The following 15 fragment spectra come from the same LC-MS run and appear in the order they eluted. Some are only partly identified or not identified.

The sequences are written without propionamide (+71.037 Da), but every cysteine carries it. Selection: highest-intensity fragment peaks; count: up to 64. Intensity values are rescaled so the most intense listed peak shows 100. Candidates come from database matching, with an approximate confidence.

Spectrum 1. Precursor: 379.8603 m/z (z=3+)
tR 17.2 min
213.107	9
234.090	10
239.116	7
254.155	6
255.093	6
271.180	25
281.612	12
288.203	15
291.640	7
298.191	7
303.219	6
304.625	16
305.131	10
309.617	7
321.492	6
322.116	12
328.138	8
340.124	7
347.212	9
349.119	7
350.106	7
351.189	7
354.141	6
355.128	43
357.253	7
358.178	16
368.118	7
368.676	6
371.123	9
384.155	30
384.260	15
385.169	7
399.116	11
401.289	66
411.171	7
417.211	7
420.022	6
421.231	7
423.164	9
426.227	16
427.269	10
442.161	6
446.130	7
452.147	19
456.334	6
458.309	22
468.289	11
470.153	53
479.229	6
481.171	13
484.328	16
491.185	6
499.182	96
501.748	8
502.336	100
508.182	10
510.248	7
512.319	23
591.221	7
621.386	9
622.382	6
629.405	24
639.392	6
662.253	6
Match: GAGTDD[Dehydrated]HTLIR (prob. 0.45); alternatively GAGTD[Dehydrated]DHTLIR (prob. 0.30); alternatively GAGTDDHT[Dehydrated]LIR (prob. 0.10); alternatively another sequence or form (prob. 0.15)
These differ only in where the modification sits.
Protein: Annexin A5 (ANXA5, P08758) | Taxon: Homo sapiens | Precursor neutral mass: 1136.559 Da
Annotated peaks, assuming the first: 502.336 (y4), 499.182 (b6), 401.289 (y3), 384.155 (b5-H2O), 271.180 (y2-NH3), 484.328 (y4-H2O), 426.227 (y7(2+)), 288.203 (y2), 384.260 (y3-NH3), 481.171 (b6-H2O), 371.123 (int GTDD[Dehydrated]), 621.386 (y5-H2O), 239.116 (int HT), 309.617 (b7-H2O(2+)), 417.211 (y7-H2O(2+)), 639.392 (y5)

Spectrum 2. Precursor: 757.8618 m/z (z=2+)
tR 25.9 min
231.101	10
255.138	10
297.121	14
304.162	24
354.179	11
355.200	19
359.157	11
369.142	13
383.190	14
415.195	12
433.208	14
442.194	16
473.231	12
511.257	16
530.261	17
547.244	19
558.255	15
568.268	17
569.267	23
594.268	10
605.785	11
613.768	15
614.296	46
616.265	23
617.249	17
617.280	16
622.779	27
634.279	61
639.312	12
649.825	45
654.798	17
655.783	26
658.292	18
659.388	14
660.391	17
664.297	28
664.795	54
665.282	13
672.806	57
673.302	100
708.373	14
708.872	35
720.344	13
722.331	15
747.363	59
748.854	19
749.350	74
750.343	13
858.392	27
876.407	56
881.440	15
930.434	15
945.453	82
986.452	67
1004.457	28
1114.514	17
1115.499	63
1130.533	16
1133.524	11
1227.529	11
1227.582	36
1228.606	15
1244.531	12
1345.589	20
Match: AVT[Dehydrated]EQGAELSNEER (prob. 0.70); alternatively AVTE[Dehydrated]QGAELSNEER (prob. 0.15); alternatively another sequence or form (prob. 0.15)
These differ only in where the modification sits.
Protein: 14-3-3 protein theta (YWHAQ, P27348) | Taxon: Homo sapiens | Precursor neutral mass: 1513.709 Da
Annotated peaks, assuming the first: 749.350 (p-NH3(2+)), 986.452 (y9-H2O), 1115.499 (y10-NH3), 634.279 (y5), 747.363 (y6), 672.806 (y12(2+)), 876.407 (y7), 664.297 (y12-NH3(2+)), 1004.457 (y9), 858.392 (y7-H2O), 622.779 (y11-NH3(2+)), 304.162 (y2), 616.265 (y5-H2O), 355.200 (a4), 547.244 (y4), 748.854 (p-H2O(2+)), 568.268 (b6), 617.249 (y5-NH3), 1114.514 (y10-H2O), 511.257 (b5), 930.434 (y8-NH3), 881.440 (b9), 558.255 (y10-NH3(2+)), 722.331 (y13(2+)), 383.190 (b4), 433.208 (y3), 750.343 (b8-H2O), 1244.531 (y11-NH3), 639.312 (b7), 415.195 (y3-H2O)

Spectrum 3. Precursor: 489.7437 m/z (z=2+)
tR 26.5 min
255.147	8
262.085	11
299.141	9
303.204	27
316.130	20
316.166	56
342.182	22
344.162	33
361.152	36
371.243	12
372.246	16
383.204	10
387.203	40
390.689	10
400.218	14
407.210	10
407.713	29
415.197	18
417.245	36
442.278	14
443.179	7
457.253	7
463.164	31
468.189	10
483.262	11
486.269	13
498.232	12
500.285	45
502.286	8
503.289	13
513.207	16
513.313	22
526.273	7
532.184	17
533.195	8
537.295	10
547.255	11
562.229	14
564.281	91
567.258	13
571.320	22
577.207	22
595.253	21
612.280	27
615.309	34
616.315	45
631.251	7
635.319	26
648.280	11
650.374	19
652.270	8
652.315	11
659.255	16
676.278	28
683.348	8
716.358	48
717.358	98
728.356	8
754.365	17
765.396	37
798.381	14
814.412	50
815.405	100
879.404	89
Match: VN[Ammonia-loss]FAM[Oxidation]NVGK (prob. 0.40); alternatively another sequence or form (prob. 0.60)
Precursor neutral mass: 977.473 Da
Annotated peaks: 815.405 (y8-CH4SO), 564.281 (y5), 879.404 (y8), 316.166 (a3), 500.285 (y5-CH4SO), 387.203 (a4), 361.152 (int M[Oxidation]NV), 417.245 (y4), 344.162 (b3), 463.164 (int N[Ammonia-loss]FAM[Oxidation]), 676.278 (b6), 303.204 (y3), 612.280 (b6-CH4SO), 635.319 (y6), 571.320 (y6-CH4SO), 316.130 (int N[Ammonia-loss]FA), 415.197 (b4), 659.255 (b6-NH3), 400.218 (y4-NH3), 562.229 (b5), 498.232 (b5-CH4SO), 547.255 (y5-NH3), 648.280 (a6)

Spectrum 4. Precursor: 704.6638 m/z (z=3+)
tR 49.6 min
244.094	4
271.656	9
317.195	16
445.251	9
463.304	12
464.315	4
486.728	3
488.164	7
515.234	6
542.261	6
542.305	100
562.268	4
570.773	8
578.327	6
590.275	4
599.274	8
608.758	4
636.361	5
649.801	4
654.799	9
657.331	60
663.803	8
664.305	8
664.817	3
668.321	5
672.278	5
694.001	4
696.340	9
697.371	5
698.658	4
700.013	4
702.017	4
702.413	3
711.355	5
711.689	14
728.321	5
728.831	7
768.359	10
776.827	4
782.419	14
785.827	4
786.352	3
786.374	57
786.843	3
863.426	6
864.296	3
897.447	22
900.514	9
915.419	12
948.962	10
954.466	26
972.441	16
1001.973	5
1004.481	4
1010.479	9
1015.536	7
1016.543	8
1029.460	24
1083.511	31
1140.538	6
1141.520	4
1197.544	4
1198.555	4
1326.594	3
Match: unassigned
Precursor neutral mass: 2110.970 Da

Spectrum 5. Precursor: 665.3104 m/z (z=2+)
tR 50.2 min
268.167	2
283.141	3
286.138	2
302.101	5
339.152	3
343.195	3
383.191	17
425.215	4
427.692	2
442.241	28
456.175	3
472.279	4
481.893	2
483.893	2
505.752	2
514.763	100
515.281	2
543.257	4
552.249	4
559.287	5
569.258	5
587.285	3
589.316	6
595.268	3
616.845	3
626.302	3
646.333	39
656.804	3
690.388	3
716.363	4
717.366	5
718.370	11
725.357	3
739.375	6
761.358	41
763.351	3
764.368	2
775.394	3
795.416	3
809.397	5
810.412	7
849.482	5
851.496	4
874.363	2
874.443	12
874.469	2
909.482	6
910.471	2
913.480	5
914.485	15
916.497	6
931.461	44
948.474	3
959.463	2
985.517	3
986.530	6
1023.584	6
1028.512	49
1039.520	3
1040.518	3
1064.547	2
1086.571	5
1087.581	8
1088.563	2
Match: DGEPGLDGFP[Oxidation]GPR (prob. 0.65); alternatively another sequence or form (prob. 0.35)
Precursor neutral mass: 1328.606 Da
Annotated peaks: 514.763 (y10(2+)), 1028.512 (y10), 931.461 (y9), 761.358 (y7), 646.333 (y6), 442.241 (y4), 383.191 (int PGLD), 874.443 (y8), 589.316 (y5), 569.258 (b6), 302.101 (b3), 425.215 (y4-NH3), 587.285 (int PGLDGF), 456.175 (b5), 656.804 (p-NH3(2+)), 505.752 (y10-H2O(2+)), 286.138 (int GLD), 268.167 (int PGL)

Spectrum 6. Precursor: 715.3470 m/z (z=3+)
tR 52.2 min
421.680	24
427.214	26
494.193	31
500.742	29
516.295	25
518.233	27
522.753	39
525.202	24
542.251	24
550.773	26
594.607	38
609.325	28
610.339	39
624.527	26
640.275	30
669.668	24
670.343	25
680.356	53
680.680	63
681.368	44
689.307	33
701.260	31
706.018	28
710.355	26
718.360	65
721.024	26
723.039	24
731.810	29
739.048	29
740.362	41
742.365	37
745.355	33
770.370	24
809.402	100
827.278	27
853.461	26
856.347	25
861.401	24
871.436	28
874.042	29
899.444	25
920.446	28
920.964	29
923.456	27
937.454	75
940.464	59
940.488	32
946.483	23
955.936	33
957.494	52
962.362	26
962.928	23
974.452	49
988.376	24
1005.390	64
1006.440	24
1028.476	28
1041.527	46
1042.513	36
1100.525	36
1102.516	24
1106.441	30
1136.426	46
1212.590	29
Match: KQTIDN[Deamidated]SQGAYQEAFDISK (prob. 0.45); alternatively KQ[Deamidated]TIDNSQGAYQEAFDISK (prob. 0.20); alternatively KQTIDNSQ[Deamidated]GAYQEAFDISK (prob. 0.10); alternatively another sequence or form (prob. 0.25)
These differ only in where the modification sits.
Precursor neutral mass: 2143.019 Da
Annotated peaks, assuming the first: 809.402 (y7), 937.454 (y8), 680.356 (y6), 522.753 (b10(2+)), 1100.525 (y9), 955.936 (b17(2+)), 920.446 (y8-NH3), 609.325 (y5), 550.773 (y9(2+)), 542.251 (y9-NH3(2+)), 770.370 (b7-H2O)

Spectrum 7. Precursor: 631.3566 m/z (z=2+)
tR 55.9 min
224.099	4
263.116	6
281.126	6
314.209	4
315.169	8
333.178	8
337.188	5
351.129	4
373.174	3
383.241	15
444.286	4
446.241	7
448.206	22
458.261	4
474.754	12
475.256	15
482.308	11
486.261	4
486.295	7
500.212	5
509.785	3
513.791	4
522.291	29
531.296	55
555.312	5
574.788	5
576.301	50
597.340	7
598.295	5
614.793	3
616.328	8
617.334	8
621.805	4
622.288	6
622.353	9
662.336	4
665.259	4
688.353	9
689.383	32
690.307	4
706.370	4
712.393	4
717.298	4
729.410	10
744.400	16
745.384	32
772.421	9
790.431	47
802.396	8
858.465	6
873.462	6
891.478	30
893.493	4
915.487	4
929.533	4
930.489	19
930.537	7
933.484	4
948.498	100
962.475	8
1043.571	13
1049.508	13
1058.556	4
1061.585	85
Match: SILGTTLKDEGK (prob. 0.99)
Formula: C54H96N14O20 | Bonds covered: 8 of 11 | Protein: WD repeat-containing protein 1 (WDR1, O75083) | Taxon: Homo sapiens | Precursor neutral mass: 1260.699 Da | Cleavage: one end was not made by the enzyme
Annotated peaks: 948.498 (y9), 1061.585 (y10), 531.296 (y10(2+)), 576.301 (y5), 790.431 (y7), 689.383 (y6), 891.478 (y8), 522.291 (y10-H2O(2+)), 448.206 (y4), 930.489 (y9-H2O), 1043.571 (y10-H2O), 474.754 (y9(2+)), 622.353 (p-H2O(2+)), 772.421 (y7-H2O), 333.178 (y3), 315.169 (y3-H2O), 446.241 (y8(2+)), 873.462 (y8-H2O), 555.312 (b6-H2O), 314.209 (b3), 929.533 (b9), 458.261 (int TLKD), 373.174 (int KDE)

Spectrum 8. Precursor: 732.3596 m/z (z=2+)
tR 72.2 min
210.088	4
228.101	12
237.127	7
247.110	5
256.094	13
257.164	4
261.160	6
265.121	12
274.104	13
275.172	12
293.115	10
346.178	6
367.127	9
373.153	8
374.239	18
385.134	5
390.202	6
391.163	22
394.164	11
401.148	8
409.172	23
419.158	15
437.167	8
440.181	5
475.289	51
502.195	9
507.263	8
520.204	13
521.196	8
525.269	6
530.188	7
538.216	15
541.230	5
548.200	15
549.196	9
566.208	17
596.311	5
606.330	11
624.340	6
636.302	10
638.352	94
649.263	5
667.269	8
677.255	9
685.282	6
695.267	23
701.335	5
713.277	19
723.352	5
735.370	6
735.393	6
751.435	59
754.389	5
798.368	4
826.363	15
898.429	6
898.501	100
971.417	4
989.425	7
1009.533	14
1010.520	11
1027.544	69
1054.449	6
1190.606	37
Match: N[Deamidated]GTYEFLYTVQK (prob. 0.99)
Formula: C68H98N14O22 | Bonds covered: 8 of 11 | Protein: Tripartite motif-containing protein 2 (TRIM2, Q9C040) | Taxon: Homo sapiens | Precursor neutral mass: 1462.705 Da
Annotated peaks: 898.501 (y7), 638.352 (y5), 1027.544 (y8), 751.435 (y6), 475.289 (y4), 1190.606 (y9), 409.172 (a4), 695.267 (b6-H2O), 713.277 (b6), 374.239 (y3), 566.208 (b5), 826.363 (b7), 419.158 (b4-H2O), 538.216 (a5), 548.200 (b5-H2O), 1009.533 (y8-H2O), 256.094 (b3-H2O), 274.104 (b3), 275.172 (y2), 1010.520 (y8-NH3), 394.164 (int TYE), 293.115 (int YE), 437.167 (b4), 989.425 (b8), 685.282 (a6), 525.269 (int FLYT), 261.160 (int FL), 390.202 (int EFL), 440.181 (int YEF), 541.230 (int TYEF), 723.352 (p-H2O(2+)), 971.417 (b8-H2O), 798.368 (a7)

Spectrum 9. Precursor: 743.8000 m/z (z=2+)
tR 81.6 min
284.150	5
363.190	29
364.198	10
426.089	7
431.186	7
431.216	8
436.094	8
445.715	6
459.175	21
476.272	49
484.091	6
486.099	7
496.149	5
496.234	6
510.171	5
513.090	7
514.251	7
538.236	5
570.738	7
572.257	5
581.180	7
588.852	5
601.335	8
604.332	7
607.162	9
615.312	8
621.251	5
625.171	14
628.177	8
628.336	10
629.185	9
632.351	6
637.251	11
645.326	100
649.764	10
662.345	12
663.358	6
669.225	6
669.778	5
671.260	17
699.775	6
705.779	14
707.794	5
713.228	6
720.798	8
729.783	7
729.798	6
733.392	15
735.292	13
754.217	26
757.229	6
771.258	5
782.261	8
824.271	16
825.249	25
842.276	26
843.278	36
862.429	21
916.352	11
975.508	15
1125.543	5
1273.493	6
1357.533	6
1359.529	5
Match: DVDEIEAWISEK with an iron(III) ion in place of three protons (+52.911 Da); the site is not settled (prob. 0.90)
Protein: Spectrin alpha chain, non-erythrocytic 1 (SPTAN1, Q13813) | Taxon: Homo sapiens | Precursor neutral mass: 1485.585 Da
Annotated peaks: 645.326 (y5-NH3), 476.272 (y4), 363.190 (y3), 754.217 (b6), 825.249 (b7), 862.429 (y7), 733.392 (y6), 975.508 (y8), 625.171 (b5), 735.292 (p-NH3(2+)), 662.345 (y5), 607.162 (b5-H2O)

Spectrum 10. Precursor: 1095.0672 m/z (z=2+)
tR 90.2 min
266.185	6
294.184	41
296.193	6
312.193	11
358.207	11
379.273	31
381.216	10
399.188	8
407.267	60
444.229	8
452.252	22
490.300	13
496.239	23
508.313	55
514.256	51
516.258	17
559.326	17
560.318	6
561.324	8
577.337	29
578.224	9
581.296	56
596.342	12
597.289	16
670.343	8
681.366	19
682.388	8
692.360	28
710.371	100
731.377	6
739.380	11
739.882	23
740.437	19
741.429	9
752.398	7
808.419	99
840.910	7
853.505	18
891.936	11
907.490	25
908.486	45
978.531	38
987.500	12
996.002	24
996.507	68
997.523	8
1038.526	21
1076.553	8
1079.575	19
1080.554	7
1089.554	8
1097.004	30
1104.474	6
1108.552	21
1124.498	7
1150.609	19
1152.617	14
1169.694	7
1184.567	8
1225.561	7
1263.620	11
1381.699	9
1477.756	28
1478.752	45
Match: no confident match
Precursor neutral mass: 2188.120 Da

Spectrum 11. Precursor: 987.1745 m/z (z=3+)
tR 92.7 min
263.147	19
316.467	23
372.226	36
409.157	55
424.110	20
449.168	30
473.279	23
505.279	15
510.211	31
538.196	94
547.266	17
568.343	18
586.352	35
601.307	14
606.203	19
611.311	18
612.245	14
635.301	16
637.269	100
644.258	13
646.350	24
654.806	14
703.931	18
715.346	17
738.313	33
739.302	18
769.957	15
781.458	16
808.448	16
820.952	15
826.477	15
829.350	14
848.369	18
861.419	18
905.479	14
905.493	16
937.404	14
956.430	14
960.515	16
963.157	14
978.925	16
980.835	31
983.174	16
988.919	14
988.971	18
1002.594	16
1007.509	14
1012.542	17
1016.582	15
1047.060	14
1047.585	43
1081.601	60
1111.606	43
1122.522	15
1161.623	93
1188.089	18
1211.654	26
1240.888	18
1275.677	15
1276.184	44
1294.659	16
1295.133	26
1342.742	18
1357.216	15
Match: CAYEVTQAN[Deamidated]GKWEVLIGSTHILTPQK isolated at M+1 (prob. 0.90)
Formula: C132H208N34O41S | Bonds covered: 12 of 25 | Protein: Syntaxin-binding protein 1 (STXBP1, P61764) | Taxon: Homo sapiens | Precursor neutral mass: 2958.502 Da (M+1 peak)
Annotated peaks: 637.269 (b5), 538.196 (b4), 1161.623 (y21(2+)), 1081.601 (y10), 409.157 (b3), 1276.184 (y23(2+) 13C), 372.226 (y3), 586.352 (y5), 738.313 (b6), 980.835 (p-H2O(3+)), 473.279 (y4), 568.343 (y5-H2O), 848.369 (b7-H2O), 703.931 (y13(2+)), 1275.677 (y23(2+)), 1357.216 (y24(2+)), 1047.060 (y19(2+)), 937.404 (b8)

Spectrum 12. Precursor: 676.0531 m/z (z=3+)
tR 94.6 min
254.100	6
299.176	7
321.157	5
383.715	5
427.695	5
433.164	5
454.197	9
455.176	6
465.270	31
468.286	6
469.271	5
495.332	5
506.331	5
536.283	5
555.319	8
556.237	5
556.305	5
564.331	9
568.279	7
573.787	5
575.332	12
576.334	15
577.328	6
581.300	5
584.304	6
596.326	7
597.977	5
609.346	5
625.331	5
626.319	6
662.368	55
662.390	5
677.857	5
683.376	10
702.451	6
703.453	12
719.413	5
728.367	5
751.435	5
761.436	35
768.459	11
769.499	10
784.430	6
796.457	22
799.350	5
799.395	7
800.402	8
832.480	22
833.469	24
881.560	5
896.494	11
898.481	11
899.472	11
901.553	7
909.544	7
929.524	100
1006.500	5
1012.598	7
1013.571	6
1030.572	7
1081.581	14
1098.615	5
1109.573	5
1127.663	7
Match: LVIGQN[Deamidated]GILSTPAVSCIIR (prob. 0.95)
Formula: C89H156N24O27S | Bonds covered: 9 of 18 | Protein: Phosphoglucomutase-1 (PGM1, P36871) | Taxon: Homo sapiens | Precursor neutral mass: 2025.137 Da
Annotated peaks: 929.524 (y8), 662.368 (y5), 761.436 (y6), 465.270 (y8(2+)), 796.457 (b8), 832.480 (y7), 575.332 (y4), 768.459 (a8), 898.481 (y17-H2O(2+)), 683.376 (b7), 1030.572 (y9), 909.544 (b9), 1013.571 (p(2+))

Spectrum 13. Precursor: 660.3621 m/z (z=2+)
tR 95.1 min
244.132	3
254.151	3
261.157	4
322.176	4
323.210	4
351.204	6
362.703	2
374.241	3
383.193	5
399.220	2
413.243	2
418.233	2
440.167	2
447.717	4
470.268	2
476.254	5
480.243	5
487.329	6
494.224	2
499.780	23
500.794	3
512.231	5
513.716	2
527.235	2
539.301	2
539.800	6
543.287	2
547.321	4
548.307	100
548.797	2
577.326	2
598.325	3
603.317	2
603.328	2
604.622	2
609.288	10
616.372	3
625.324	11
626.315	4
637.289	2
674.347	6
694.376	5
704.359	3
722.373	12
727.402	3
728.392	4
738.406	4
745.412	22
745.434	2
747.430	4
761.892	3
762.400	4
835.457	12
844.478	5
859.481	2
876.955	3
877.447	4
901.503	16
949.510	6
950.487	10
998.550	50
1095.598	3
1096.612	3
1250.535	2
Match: [Glu->pyro-Glu]-ELPPGVEELLNK (prob. 0.75); alternatively another sequence or form (prob. 0.25)
Precursor neutral mass: 1318.710 Da
Annotated peaks: 548.307 (y10(2+)), 998.550 (y9), 499.780 (y9(2+)), 745.412 (y6), 901.503 (y8), 625.324 (int PGVEEL), 609.288 (int PPGVEE), 539.800 (y10-NH3(2+)), 351.204 (int PPGV), 487.329 (y4), 844.478 (y7), 383.193 (int PGVE), 476.254 (b5), 480.243 (int PPGVE), 261.157 (y2), 728.392 (y6-NH3), 322.176 (b3), 374.241 (y3), 616.372 (y5), 704.359 (b7), 727.402 (y6-H2O), 254.151 (int PGV), 1095.598 (y10), 244.132 (y2-NH3), 539.301 (y10-H2O(2+))

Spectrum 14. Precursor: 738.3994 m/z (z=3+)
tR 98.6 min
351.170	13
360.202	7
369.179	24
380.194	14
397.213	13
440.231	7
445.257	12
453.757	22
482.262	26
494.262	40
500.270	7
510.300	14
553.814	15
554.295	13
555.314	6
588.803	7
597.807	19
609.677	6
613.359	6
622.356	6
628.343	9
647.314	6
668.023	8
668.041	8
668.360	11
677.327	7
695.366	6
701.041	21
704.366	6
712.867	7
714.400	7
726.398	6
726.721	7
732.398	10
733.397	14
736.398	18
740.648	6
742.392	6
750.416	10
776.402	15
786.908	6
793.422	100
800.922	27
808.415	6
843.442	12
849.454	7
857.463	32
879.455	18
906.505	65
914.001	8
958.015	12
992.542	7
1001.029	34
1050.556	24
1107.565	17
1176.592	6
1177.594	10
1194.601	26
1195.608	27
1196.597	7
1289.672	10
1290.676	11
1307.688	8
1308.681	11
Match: no reliable match
Precursor neutral mass: 2212.176 Da

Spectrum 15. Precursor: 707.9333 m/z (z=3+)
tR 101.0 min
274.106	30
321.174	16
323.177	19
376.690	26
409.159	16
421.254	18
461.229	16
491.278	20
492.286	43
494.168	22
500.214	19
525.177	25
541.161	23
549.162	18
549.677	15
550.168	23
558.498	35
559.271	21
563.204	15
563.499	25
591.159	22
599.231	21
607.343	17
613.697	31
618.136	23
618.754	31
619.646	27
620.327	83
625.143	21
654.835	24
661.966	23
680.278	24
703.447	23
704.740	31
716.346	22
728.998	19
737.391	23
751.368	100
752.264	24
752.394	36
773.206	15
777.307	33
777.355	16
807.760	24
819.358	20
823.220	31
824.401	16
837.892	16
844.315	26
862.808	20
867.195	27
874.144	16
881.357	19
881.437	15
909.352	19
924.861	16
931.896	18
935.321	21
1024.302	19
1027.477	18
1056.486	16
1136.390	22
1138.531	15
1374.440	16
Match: GSEYDDFLDEFMEAVSSK plus an iron(III) ion in place of three protons (+52.911 Da), site not determined (prob. 0.40); alternatively another sequence or form (prob. 0.60)
Precursor neutral mass: 2120.778 Da
Annotated peaks: 751.368 (y7), 620.327 (y6), 274.106 (b3), 867.195 (b7), 491.278 (y5), 1027.477 (y9), 321.174 (y3), 924.861 (y15(2+))

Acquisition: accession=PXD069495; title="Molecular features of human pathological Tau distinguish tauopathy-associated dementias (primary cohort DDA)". Sample from Homo sapiens. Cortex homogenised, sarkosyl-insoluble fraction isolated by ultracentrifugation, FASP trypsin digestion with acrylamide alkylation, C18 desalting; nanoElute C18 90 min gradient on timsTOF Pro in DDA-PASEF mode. Conditions of this sample: material: cerebral cortex; clinical group: Alzheimer disease; extract: sarkosyl-insoluble fraction. Protein digestion was performed with trypsin. The peptides were measured on timsTOF Pro.